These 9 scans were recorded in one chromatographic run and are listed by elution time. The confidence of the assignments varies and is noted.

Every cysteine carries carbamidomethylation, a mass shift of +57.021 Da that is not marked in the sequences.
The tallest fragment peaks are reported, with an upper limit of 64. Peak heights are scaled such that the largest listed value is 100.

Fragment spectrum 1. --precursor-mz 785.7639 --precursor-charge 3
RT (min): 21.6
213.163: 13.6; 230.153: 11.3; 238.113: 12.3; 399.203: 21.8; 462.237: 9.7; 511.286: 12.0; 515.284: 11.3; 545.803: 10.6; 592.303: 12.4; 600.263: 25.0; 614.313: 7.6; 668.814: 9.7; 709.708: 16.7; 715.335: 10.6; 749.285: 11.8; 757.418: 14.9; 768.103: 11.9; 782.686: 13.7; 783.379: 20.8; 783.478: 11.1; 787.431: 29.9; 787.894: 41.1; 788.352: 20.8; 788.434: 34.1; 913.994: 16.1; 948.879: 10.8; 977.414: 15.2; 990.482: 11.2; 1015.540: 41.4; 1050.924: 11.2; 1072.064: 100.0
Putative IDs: none found
Observed mass: 2354.270 Da

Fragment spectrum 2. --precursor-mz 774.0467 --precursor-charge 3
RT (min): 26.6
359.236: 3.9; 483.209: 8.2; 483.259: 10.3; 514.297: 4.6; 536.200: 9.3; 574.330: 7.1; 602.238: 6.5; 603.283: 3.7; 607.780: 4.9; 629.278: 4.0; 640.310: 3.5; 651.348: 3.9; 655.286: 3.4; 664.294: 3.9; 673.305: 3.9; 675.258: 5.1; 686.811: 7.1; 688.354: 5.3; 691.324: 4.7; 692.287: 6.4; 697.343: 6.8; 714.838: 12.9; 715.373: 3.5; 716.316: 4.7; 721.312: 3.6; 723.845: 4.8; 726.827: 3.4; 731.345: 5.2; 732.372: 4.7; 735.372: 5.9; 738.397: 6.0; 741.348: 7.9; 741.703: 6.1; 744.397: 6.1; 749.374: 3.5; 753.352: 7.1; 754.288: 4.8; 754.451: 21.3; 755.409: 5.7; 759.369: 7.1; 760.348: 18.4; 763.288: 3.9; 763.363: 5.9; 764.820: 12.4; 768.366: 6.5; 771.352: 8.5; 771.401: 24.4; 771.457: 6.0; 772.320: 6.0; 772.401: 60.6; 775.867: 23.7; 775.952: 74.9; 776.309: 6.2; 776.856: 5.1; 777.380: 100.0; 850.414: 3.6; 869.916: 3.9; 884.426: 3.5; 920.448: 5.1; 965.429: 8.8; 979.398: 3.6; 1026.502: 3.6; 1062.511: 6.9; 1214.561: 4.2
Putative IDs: unknown
Observed mass: 2319.118 Da

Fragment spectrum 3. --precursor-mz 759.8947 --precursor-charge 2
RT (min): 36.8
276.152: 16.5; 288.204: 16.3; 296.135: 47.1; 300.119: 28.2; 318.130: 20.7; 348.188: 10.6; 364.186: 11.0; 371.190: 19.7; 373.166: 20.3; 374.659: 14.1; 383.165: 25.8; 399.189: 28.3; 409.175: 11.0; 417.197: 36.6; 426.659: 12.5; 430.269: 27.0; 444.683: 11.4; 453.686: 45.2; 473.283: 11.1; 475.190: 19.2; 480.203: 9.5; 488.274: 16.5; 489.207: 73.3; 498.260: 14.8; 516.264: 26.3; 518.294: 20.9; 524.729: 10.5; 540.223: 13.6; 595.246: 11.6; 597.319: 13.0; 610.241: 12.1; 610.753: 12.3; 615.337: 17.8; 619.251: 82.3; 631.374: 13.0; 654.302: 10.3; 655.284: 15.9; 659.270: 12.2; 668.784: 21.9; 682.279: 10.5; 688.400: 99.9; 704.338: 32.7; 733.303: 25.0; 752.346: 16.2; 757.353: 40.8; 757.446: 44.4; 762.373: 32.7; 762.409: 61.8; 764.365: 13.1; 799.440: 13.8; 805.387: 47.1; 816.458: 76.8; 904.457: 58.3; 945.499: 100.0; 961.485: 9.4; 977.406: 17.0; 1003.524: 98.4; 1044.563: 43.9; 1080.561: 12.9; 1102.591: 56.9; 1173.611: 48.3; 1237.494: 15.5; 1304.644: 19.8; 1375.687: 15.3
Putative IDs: no peptide assigned
Observed mass: 1517.775 Da

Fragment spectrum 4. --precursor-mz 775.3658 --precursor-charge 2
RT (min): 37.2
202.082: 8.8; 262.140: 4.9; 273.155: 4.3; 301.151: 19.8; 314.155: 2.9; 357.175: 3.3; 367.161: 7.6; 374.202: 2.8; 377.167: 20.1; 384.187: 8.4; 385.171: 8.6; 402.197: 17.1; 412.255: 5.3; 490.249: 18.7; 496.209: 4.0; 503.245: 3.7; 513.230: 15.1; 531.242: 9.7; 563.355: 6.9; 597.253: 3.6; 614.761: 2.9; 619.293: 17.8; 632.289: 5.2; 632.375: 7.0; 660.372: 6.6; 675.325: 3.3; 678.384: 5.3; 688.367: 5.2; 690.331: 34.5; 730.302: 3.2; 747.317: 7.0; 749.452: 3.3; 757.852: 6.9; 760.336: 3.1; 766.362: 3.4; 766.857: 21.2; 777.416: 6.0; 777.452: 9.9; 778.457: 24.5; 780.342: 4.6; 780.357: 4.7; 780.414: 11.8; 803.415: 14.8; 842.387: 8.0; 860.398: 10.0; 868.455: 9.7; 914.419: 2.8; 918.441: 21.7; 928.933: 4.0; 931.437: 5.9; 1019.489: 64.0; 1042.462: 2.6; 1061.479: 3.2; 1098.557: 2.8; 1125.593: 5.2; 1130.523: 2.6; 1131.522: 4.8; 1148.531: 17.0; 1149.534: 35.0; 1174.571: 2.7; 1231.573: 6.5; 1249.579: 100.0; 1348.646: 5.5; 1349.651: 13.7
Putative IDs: not identified
Observed mass: 1548.717 Da

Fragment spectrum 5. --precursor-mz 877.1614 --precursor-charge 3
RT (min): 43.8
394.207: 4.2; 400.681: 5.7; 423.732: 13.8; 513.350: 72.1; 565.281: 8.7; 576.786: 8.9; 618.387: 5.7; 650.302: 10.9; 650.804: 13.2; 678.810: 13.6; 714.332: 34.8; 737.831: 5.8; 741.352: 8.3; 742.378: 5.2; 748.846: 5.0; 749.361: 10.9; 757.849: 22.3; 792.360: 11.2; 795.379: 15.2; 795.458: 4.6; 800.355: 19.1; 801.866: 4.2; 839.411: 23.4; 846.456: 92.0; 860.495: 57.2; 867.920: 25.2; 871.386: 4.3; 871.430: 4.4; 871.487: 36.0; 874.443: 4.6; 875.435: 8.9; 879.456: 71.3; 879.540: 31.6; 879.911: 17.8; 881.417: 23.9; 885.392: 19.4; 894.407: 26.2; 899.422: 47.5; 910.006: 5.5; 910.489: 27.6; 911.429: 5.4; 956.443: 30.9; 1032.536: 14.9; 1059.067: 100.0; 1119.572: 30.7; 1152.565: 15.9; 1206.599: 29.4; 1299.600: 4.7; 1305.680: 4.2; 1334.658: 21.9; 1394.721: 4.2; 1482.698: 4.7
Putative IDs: none found
Observed mass: 2628.462 Da

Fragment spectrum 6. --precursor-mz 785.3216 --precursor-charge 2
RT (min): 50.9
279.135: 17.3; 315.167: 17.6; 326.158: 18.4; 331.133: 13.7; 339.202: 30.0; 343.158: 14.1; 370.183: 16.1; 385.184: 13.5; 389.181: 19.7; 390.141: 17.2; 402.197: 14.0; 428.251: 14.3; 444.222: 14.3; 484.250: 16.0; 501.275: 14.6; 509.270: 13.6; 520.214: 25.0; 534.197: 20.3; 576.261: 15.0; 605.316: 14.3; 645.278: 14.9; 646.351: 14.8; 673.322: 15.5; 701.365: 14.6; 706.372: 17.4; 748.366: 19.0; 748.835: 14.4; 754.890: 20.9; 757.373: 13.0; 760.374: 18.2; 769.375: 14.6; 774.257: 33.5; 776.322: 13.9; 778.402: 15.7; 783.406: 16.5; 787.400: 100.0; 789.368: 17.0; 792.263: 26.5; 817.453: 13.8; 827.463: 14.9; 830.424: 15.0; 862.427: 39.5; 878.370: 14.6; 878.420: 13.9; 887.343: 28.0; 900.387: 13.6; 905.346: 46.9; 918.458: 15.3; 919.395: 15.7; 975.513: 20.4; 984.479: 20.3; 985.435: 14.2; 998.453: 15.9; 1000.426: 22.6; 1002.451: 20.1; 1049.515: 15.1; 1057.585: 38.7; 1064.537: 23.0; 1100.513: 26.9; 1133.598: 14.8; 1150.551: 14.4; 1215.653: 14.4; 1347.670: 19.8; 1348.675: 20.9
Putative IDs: unknown
Observed mass: 1568.629 Da

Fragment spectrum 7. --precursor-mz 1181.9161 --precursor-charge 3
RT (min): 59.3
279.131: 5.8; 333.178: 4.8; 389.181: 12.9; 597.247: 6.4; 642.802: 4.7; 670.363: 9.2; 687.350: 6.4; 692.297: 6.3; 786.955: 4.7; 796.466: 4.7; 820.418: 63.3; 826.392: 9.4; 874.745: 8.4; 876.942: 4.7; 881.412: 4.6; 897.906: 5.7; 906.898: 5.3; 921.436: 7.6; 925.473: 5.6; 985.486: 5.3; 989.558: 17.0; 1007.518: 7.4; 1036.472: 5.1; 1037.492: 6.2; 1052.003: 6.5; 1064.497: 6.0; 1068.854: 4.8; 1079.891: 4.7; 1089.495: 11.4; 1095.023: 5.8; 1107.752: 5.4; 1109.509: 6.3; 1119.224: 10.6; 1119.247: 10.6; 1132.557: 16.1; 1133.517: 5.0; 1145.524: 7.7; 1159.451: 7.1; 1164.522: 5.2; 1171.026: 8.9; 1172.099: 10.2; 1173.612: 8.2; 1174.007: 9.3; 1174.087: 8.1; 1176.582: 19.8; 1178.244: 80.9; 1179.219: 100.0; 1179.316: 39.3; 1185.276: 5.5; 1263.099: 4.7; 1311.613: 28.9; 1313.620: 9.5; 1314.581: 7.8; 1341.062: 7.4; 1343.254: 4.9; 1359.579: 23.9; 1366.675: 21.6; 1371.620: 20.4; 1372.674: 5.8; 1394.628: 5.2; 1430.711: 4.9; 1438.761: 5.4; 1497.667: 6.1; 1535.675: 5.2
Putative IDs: unknown
Observed mass: 3542.726 Da

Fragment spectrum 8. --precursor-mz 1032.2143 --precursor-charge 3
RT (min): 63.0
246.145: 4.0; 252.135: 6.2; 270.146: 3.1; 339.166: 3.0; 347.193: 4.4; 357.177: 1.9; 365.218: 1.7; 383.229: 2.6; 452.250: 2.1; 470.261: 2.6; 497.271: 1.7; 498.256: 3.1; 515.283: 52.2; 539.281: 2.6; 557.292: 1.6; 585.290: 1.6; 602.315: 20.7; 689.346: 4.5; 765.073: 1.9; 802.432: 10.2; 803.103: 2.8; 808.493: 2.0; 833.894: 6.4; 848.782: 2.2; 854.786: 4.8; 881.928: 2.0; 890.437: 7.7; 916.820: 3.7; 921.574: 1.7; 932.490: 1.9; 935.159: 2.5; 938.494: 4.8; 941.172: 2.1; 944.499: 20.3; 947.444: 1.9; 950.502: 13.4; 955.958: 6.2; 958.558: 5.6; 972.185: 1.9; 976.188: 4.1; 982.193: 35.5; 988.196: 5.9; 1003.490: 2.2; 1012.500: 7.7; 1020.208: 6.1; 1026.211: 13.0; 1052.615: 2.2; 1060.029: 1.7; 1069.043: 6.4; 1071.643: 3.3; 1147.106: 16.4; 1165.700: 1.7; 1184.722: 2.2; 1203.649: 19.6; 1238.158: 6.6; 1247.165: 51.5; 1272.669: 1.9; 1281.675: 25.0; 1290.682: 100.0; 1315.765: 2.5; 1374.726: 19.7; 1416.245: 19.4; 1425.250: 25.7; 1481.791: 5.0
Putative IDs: unknown
Observed mass: 3093.621 Da

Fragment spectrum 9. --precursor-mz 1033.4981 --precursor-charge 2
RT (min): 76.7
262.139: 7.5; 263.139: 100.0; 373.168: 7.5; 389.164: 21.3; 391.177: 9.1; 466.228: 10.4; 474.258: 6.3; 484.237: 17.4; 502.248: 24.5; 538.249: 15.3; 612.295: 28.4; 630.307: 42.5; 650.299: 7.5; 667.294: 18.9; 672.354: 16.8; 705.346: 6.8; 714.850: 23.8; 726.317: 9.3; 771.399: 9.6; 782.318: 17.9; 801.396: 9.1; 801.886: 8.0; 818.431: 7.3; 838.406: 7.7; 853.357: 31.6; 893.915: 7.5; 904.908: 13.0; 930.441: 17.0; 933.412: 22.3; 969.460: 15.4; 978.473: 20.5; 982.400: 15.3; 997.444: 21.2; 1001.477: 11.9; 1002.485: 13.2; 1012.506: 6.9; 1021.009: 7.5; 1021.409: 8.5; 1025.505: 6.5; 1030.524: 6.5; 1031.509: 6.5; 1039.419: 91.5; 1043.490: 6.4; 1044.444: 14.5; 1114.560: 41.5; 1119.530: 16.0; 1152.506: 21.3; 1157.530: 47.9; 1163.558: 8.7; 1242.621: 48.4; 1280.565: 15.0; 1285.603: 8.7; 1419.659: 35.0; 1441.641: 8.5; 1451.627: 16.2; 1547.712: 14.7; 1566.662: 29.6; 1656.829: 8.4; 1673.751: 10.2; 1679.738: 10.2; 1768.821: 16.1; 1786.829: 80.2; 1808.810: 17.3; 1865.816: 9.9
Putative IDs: unidentified
Observed mass: 2064.982 Da

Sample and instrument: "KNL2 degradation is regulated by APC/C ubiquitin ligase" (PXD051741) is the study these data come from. This one is from Arabidopsis thaliana. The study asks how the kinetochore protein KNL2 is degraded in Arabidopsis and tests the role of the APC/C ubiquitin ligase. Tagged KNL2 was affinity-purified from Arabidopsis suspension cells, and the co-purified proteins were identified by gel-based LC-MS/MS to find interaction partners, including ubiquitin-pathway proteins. Experimental condition: extract: IgG bead affinity purification, in-gel tryptic digest. The peptides come from proteins digested with trypsin. The instrument was maXis.